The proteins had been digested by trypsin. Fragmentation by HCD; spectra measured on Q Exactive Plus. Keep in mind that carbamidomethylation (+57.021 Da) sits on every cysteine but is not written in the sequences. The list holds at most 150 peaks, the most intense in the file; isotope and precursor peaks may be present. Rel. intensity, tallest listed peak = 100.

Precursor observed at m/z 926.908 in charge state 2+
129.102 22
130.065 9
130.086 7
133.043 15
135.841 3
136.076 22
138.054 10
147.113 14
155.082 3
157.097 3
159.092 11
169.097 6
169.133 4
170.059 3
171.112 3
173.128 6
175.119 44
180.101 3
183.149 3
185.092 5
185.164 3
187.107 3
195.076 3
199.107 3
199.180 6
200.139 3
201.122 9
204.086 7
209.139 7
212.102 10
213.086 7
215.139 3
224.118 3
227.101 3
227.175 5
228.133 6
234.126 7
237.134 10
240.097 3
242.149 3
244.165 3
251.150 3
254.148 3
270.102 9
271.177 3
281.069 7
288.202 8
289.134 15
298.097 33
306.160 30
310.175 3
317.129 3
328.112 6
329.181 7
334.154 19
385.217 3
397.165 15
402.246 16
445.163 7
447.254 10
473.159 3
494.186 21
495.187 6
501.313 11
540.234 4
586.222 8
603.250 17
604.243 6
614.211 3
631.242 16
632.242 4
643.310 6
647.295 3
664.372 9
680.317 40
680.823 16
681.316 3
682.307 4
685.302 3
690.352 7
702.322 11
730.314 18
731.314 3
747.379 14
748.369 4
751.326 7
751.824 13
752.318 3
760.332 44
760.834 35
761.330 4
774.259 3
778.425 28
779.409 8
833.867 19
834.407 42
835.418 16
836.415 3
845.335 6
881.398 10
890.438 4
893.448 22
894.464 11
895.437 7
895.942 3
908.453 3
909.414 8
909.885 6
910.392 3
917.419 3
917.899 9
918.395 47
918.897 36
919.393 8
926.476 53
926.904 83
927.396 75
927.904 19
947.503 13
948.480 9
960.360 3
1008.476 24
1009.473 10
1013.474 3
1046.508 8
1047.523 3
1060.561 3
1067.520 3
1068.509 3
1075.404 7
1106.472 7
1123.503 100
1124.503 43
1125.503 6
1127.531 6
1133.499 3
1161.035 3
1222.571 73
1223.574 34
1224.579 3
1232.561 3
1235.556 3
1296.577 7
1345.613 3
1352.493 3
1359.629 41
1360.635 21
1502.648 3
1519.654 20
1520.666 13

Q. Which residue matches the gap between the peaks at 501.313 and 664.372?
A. The difference is 163.059, which corresponds to tyrosine (Y), residue mass 163.063.

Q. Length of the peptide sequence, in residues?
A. 14 residues long.

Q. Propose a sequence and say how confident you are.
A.
#1 WFCHVDDDNYVNLR, probability 99%

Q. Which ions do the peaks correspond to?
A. 133.043 [imm(C(cam))]; 136.076 [imm(Y)]; 159.092 [imm(W)]; 175.119 [y1]; 200.139 [internal NL-CO]; 209.139 [internal HV-CO]; 228.133 [internal NL]; 237.134 [internal HV]; 270.102 [internal CH-CO]; 271.177 [y2-NH3]; 288.202 [y2]; 298.097 [internal CH]; 306.160 [a2]; 334.154 [b2]; 385.217 [y3-NH3]; 397.165 [internal CHV]; 402.246 [y3]; 445.163 [internal FCH]; 494.186 [b3]; 495.187 [b3 iso1]; 501.313 [y4]; 586.222 [b9-H2O++]; 603.250 [a4]; 631.242 [b4]; 632.242 [b4 iso1]; 664.372 [y5]; 680.317 [y11++]; 680.823 [y11++ iso1]; 702.322 [a5]; 730.314 [b5]; 731.314 [b5 iso1]; 751.326 [y12-H2O++]; 751.824 [y12-NH3++]; 760.332 [y12++]; 760.834 [y12++ iso1]; 761.330 [y12++ iso2]; 778.425 [y6]; 833.867 [y13++]; 845.335 [b6]; 893.448 [y7]; 917.899 [prec-H2O++]; 918.395 [prec-NH3++]; 918.897 [prec-NH3++ iso1]; 919.393 [prec-NH3++ iso2]; 926.904 [prec++]; 960.360 [b7]; 1008.476 [y8]; 1009.473 [y8 iso1]; 1075.404 [b8]; 1106.472 [y9-NH3]; 1123.503 [y9]; 1124.503 [y9 iso1]; 1125.503 [y9 iso2]; 1222.571 [y10]; 1223.574 [y10 iso1]; 1224.579 [y10 iso2]; 1352.493 [b10]; 1359.629 [y11]; 1360.635 [y11 iso1]; 1502.648 [y12-NH3]; 1519.654 [y12]; 1520.666 [y12 iso1]

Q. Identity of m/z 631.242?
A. The peak at m/z 631.242 is the ion b4, which here means the first 4 residues (WFCH), charge 1+.

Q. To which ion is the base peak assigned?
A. Ion y9 is the peak at m/z 1123.503: the last 9 residues (DDDNYVNLR), charge 1+.

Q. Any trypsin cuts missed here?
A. None.

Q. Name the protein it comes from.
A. Beta-1,3-N-acetylglucosaminyltransferase lunatic fringe (LFNG, Q8NES3), residues 195 to 208.